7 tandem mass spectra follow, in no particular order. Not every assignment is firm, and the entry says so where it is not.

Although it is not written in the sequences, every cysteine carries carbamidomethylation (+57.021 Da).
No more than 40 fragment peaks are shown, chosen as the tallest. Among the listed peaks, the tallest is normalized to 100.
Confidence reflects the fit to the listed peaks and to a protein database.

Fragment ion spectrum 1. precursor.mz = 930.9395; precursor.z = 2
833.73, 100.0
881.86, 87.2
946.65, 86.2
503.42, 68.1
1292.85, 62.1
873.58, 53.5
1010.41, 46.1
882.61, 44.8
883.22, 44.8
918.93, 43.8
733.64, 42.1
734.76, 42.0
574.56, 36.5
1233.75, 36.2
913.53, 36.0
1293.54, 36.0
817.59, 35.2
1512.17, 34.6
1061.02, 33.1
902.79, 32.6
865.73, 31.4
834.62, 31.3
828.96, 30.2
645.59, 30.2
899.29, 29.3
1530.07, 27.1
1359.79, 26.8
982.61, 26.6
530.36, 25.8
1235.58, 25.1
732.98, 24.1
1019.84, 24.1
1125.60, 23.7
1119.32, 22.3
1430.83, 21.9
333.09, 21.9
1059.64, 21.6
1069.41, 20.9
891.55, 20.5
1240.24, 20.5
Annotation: no assignments
Assignment: not identified

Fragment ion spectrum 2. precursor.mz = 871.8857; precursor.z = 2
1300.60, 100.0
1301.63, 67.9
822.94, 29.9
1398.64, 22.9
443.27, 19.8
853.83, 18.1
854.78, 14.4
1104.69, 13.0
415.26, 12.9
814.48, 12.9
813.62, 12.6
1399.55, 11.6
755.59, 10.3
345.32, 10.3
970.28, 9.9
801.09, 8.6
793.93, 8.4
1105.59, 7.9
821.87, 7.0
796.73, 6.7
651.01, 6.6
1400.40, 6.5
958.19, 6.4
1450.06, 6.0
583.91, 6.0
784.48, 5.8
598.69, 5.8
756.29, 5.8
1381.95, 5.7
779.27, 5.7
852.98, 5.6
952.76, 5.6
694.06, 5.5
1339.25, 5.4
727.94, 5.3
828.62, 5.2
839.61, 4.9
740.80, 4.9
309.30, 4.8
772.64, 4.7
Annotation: y_3+ at 345.32; y_10+ at 1104.69; y_12+ at 1300.60; y_12++ at 651.01; y_15++ at 814.48; b_4+ at 443.27; b_13+ at 1398.64; y_8-H3PO4+ at 756.29; a_4+ at 415.26; prec-H3PO4++ at 822.94; y_12+ isotope at 1301.63
Assignment: DNNVPVSYS[Phospho]GN[Deamidated]GIPTK [likely, 80%]; else DNNVPVS[Phospho]YSGN[Deamidated]GIPTK [long shot, 15%]
Protein match: Uncharacterized TPR repeat-containing protein At2g32450 (At2g32450, Q8S8L9); Protein positions: 554-569

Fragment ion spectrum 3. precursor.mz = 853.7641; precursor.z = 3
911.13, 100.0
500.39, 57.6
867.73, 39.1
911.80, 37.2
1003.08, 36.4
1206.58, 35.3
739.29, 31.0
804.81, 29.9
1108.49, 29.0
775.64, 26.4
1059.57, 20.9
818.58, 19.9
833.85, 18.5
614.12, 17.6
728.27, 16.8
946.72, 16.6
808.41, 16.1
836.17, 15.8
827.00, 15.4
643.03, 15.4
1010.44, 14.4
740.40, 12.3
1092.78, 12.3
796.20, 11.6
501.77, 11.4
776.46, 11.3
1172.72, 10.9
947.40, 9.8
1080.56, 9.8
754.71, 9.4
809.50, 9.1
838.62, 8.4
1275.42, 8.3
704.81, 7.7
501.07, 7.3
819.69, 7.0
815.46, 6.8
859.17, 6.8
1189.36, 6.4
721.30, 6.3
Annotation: no assignments
Assignment: none found

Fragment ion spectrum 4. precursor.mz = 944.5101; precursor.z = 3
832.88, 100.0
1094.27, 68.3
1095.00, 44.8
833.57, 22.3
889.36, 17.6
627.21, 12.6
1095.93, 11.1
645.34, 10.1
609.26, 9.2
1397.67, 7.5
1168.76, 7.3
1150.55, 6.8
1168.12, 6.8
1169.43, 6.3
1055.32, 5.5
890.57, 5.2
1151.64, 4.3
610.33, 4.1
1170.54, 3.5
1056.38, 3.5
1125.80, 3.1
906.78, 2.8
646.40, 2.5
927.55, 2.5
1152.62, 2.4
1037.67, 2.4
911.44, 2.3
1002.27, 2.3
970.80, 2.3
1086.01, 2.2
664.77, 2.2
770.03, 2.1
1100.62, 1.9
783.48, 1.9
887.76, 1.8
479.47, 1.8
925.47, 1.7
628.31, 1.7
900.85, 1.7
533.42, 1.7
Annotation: no assignments
Assignment: no confident match

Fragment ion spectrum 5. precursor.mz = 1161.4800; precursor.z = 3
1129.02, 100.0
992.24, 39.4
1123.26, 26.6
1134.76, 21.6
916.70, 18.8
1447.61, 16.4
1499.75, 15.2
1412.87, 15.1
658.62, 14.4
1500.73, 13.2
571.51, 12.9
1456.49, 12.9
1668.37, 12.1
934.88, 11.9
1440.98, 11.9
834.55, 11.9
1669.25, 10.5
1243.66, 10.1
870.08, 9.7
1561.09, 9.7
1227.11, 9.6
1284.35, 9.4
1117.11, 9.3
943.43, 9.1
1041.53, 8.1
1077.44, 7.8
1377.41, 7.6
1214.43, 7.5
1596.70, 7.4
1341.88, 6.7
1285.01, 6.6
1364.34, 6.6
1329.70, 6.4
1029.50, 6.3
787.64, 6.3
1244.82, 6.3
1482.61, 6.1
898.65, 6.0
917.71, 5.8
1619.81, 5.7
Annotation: y_5+ at 571.51; y_6+ at 658.62; y_7+ at 787.64; y_8+ at 916.70; y_11+ at 1243.66; y_14+ at 1596.70; y_15++ at 834.55; y_16++ at 870.08; y_18++ at 992.24; y_19++ at 1041.53; y_20++ at 1077.44; y_21++ at 1134.76; y_24++ at 1285.01; y_25++ at 1341.88; y_26++ at 1377.41; b_9+ at 1029.50; b_24++ at 1284.35; b_14-H2O+ at 1482.61; b_26-H3PO4++ at 1364.34; b_27-H2O++ at 1447.61; y_17++ or b_18-H2O++ at 934.88; prec-H3PO4+++ at 1129.02; y_8+ isotope at 917.71; y_11+ isotope at 1244.82
Assignment: ESQEQQANNN[Deamidated]ADAVDEAAGS[Phospho]EPTEEESPIDVK [long shot, 30%]; else ESQEQQANN[Deamidated]NADAVDEAAGS[Phospho]EPTEEESPIDVK [long shot, 25%]; else ESQEQQAN[Deamidated]NNADAVDEAAGS[Phospho]EPTEEESPIDVK [long shot, 20%]; else ESQEQQ[Deamidated]ANNNADAVDEAAGS[Phospho]EPTEEESPIDVK [long shot, 5%]

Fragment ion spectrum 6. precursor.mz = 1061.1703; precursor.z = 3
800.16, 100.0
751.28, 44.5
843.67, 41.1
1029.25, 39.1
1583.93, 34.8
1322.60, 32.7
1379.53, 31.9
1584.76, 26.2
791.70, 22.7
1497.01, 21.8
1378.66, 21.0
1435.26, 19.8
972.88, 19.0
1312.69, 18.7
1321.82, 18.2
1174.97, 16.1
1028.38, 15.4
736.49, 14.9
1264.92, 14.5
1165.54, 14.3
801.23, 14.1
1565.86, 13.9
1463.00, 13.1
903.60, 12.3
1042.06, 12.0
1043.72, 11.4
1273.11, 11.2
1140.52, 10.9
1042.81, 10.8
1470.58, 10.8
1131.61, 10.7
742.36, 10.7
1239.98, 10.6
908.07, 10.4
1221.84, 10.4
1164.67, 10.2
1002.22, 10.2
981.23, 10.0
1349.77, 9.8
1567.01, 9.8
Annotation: no assignments
Assignment: no peptide assigned

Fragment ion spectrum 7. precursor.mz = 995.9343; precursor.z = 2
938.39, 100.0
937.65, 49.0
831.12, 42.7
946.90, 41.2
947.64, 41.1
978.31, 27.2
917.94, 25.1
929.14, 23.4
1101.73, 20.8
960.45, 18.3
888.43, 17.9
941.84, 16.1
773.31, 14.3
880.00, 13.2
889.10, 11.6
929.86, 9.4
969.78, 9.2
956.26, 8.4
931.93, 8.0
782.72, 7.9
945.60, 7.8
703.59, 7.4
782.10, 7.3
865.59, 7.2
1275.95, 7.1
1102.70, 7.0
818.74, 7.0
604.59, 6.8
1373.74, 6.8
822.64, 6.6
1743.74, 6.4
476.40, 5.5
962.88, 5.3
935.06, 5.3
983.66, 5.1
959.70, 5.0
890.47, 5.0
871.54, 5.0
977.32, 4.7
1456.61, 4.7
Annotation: y_4+ at 476.40; y_5+ at 604.59; y_6+ at 703.59; y_7+ at 818.74; y_10+ at 1101.73; y_12+ at 1275.95; y_13+ at 1456.61; y_15++ at 831.12; y_16++ at 888.43; b_8+ at 890.47; b_16+ at 1743.74; y_15-H3PO4++ at 782.10; b_10-H3PO4+ at 960.45; prec-H3PO4++ at 946.90; y_10+ isotope at 1102.70
Assignment: SQN[Deamidated]GFT[Phospho]SSPADDVKVETK [near certain, 98%]
Modified residues: deamidation on N3 and phosphorylation on T6; Elemental formula: C80H128N21O36P; Matched intensity: 33%; Cleavages seen: 10 of 17

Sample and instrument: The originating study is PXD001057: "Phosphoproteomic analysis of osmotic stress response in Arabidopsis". The biological material was derived from Arabidopsis thaliana. Seedlings grown in liquid culture 10 d with 14N or 15N nitrogen; mixed 1:1 (treated/control); soluble proteins methanol/chloroform precipitated, trypsin digested, SCX fractionated, TiO2 phosphopeptide enrichment, LC-MS/MS on LTQ Orbitrap. The data come from LTQ Orbitrap. Fragment masses are of low resolution, good to about 0.5 m/z.